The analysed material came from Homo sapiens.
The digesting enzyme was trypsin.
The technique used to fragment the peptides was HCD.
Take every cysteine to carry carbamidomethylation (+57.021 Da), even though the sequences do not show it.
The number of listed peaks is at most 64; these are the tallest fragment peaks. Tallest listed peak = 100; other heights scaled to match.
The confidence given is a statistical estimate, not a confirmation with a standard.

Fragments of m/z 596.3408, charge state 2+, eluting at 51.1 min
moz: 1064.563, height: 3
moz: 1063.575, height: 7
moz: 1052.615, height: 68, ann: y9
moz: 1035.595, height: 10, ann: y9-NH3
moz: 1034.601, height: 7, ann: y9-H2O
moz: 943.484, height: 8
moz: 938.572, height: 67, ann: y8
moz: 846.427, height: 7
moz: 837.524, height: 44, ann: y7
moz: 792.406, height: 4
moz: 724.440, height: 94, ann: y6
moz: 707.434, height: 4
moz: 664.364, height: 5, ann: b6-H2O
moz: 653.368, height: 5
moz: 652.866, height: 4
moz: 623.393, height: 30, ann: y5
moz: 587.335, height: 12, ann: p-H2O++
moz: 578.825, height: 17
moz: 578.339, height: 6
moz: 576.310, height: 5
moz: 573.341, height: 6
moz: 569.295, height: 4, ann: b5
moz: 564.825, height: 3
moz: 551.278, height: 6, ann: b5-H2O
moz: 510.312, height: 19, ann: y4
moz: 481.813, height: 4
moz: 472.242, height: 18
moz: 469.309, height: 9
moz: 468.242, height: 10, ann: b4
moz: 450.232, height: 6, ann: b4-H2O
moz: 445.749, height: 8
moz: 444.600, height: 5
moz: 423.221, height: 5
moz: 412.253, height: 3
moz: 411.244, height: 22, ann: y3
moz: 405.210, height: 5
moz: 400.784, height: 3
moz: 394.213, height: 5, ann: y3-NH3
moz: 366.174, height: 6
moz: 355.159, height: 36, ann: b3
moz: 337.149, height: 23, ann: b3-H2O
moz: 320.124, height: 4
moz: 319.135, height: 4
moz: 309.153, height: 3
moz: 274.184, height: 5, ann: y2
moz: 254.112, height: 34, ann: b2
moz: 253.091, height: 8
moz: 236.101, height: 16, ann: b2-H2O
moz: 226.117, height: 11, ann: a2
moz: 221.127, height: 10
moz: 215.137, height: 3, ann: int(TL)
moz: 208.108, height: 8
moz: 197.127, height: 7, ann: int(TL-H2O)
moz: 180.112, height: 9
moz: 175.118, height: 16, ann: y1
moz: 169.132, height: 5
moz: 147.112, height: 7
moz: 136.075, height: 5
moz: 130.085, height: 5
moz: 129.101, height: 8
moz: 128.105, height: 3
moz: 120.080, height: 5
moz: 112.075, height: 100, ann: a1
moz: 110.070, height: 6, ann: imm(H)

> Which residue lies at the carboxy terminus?
Arginine, symbol R.

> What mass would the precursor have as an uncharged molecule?
1190.667 Da [(m/z − 1.00728) × 2].

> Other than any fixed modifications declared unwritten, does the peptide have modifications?
Yes, the following: acetylation on the N-terminus.

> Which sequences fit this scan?
(+42.01)-PNTLTLVHVR 99%

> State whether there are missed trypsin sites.
No, none.

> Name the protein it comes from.
Nuclear pore complex protein Nup155 (NUP155, O75694), residues 382 to 391.

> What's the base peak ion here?
That peak, m/z 112.075, is a1: the first residue (P), charge 1+, minus CO.

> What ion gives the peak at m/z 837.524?
The peak at m/z 837.524 is the ion y7, which here means the last 7 residues (LTLVHVR), charge 1+.